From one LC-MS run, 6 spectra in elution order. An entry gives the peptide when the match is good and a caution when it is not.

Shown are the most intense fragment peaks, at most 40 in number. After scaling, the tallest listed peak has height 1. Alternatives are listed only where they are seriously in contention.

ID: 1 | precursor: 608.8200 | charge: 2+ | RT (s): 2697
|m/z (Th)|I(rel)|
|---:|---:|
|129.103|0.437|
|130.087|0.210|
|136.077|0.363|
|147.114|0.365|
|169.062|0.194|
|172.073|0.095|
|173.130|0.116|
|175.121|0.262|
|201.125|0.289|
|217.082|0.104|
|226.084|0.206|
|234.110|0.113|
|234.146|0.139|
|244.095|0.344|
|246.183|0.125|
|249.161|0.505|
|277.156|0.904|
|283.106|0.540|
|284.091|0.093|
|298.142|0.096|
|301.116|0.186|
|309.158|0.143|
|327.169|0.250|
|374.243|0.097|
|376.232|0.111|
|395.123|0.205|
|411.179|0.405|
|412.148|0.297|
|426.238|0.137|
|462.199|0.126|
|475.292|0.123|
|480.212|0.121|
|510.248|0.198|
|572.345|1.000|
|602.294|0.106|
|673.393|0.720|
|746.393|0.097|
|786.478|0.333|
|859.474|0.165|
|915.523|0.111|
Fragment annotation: 147.114 is y1, 246.183 is y2, 374.243 is y3, 475.292 is y4, 572.345 is y5, 673.393 is y6, 786.478 is y7, 915.523 is y8, 301.116 is b3, 129.103 is y1-H2O, 130.087 is y1-NH3, 169.062 is b2-H2O, 283.106 is b3-H2O, 284.091 is b3-NH3, 412.148 is b4-H2O, 172.073 is int GN, 226.084 is int NE-H2O, 244.095 is int NE, 309.158 is int PTQ-H2O, 327.169 is int PTQ, 426.238 is int PTQV
Match: EGNELTPTQVK with an M+1 precursor, 0.99
Observed mass: 1215.625 Da (M+1 peak)

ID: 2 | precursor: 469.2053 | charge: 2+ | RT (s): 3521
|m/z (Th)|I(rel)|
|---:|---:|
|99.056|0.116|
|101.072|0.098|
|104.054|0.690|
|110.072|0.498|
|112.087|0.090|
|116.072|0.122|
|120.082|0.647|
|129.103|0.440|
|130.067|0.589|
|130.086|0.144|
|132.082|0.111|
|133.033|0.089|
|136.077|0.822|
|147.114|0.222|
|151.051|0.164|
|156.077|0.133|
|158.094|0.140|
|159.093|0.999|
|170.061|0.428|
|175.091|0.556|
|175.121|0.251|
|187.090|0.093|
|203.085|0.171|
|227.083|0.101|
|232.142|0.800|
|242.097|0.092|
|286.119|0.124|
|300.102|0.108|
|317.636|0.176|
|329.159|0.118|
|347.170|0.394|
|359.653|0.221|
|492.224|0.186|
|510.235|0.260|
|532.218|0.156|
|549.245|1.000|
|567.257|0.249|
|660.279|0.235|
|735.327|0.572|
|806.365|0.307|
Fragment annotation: 175.121 is y1, 232.142 is y2, 329.159 is y3, 492.224 is y4, 549.245 is y5, 735.327 is y6, 806.365 is y7, 203.085 is b2, 158.094 is y1-NH3, 532.218 is y5-NH3, 359.653 is y6-NH3^2, 175.091 is a2, 104.054 is M immonium, 112.087 is R-NH3 immonium, 136.077 is Y immonium, 159.093 is W immonium
Match: MAWGYN(-17.03)GR, 0.75
Observed mass: 936.396 Da

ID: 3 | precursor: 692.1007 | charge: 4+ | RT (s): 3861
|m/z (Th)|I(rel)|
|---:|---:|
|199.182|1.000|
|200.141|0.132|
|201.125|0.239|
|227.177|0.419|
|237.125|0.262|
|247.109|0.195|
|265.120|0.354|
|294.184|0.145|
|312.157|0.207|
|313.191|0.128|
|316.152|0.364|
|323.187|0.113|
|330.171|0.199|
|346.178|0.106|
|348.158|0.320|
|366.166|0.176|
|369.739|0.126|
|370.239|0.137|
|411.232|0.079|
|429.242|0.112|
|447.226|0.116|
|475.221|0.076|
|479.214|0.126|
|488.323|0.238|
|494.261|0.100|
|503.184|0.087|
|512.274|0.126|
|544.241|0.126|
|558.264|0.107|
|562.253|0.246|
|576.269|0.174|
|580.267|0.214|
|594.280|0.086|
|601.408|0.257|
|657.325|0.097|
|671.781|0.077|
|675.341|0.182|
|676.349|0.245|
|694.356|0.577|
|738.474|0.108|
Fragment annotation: 488.323 is y4, 601.408 is y5, 738.474 is y6, 369.739 is y6^2, 323.187 is b2, 594.280 is b9-H2O^2, 694.356 is b11-H2O^2
Match: K(+57.02)HQYPVEEHTVATDDGYHLTVLR, 0.20 or KH(+57.02)QYPVEEHTVATDDGYHLTVLR, 0.15
Same sequence; the site is what is uncertain.
Observed mass: 2764.374 Da

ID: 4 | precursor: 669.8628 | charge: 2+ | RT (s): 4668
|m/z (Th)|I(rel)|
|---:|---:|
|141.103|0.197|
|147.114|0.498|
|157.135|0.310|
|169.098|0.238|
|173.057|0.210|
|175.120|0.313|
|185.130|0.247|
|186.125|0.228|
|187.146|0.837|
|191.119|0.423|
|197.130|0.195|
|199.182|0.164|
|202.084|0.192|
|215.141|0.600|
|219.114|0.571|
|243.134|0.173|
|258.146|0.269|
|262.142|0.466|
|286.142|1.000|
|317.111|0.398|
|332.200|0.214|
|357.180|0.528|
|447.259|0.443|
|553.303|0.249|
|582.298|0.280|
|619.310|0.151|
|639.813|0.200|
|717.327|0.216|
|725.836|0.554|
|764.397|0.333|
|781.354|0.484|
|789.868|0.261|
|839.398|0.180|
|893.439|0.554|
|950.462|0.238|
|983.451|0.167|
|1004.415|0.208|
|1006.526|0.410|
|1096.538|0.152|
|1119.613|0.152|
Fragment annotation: 175.120 is y1, 764.397 is y7, 893.439 is y8, 1006.526 is y9, 1119.613 is y10, 219.114 is b2, 332.200 is b3, 191.119 is a2
Match: AFLLETNSTSVR with an M+1 precursor, 0.90
Observed mass: 1337.711 Da (M+1 peak)

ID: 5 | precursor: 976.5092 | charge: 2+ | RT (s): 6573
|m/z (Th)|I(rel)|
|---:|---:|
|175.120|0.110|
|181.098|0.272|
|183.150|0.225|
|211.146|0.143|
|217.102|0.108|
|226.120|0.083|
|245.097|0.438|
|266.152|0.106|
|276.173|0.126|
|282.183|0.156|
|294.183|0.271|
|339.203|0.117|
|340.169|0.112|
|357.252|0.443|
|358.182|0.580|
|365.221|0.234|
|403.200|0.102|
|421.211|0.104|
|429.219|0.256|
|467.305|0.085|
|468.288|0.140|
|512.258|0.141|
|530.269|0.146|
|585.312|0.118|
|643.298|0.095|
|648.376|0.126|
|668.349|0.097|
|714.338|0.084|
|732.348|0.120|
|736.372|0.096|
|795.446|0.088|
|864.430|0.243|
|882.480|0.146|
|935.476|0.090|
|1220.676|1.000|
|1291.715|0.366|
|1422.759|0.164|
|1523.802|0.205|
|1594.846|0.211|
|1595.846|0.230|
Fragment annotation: 357.252 is y3, 648.376 is y5, 795.446 is y6, 882.480 is y7, 1220.676 is y11, 1291.715 is y12, 1422.759 is y13, 1523.802 is y14, 1594.846 is y15, 245.097 is b2, 358.182 is b3, 429.219 is b4, 530.269 is b5, 732.348 is b7, 467.305 is y4-H2O, 468.288 is y4-NH3, 181.098 is b2-CH4SO, 294.183 is b3-CH4SO, 340.169 is b3-H2O, 365.221 is b4-CH4SO, 512.258 is b5-H2O, 643.298 is b6-H2O, 668.349 is b7-CH4SO, 714.338 is b7-H2O, 217.102 is a2, 183.150 is int PI-CO, 211.146 is int PI, 226.120 is int QP, 282.183 is int PIA, 339.203 is int QPL, 585.312 is int PIATMA, 1595.846 is y15 13C
Match: M(+15.99)PIATMAPGALSFYQPLK, 0.95
Observed mass: 1951.004 Da

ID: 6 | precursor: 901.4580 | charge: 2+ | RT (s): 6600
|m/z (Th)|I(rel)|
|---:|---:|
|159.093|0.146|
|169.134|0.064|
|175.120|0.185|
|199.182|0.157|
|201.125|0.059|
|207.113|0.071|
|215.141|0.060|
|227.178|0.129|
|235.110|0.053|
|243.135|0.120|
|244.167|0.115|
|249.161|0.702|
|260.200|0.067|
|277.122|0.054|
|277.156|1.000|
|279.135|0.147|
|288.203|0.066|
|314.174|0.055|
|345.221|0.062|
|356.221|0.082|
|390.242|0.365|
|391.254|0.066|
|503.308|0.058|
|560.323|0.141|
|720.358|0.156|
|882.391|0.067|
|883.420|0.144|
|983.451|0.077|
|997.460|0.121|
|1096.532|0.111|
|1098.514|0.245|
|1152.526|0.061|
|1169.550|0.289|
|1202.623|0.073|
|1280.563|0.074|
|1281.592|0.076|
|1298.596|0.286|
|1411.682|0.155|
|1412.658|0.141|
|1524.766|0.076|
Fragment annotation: 260.200 is y2, 503.308 is y4, 560.323 is y5, 720.358 is y6, 883.420 is y7, 997.460 is y8, 1098.514 is y9, 1169.550 is y10, 1411.682 is y12, 1524.766 is y13, 277.156 is b2, 390.242 is b3, 1152.526 is y10-NH3, 1281.592 is b11-NH3, 249.161 is a2, 199.182 is int LL-CO, 215.141 is int LE-CO, 227.178 is int LL, 243.135 is int LE, 314.174 is int LEA, 356.221 is int LLE, 159.093 is W immonium
Match: LYLLEATNYC(+57.02)GGWIK with an M+1 precursor, 0.99
Observed mass: 1800.901 Da (M+1 peak)

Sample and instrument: The sample was obtained from Bombyx mori. Sample details: material: whole animal; time: egg, freshly laid (white); stage: egg. enzyme=trypsin. Precursors were fragmented using HCD; instrument: Orbitrap Exploris 480.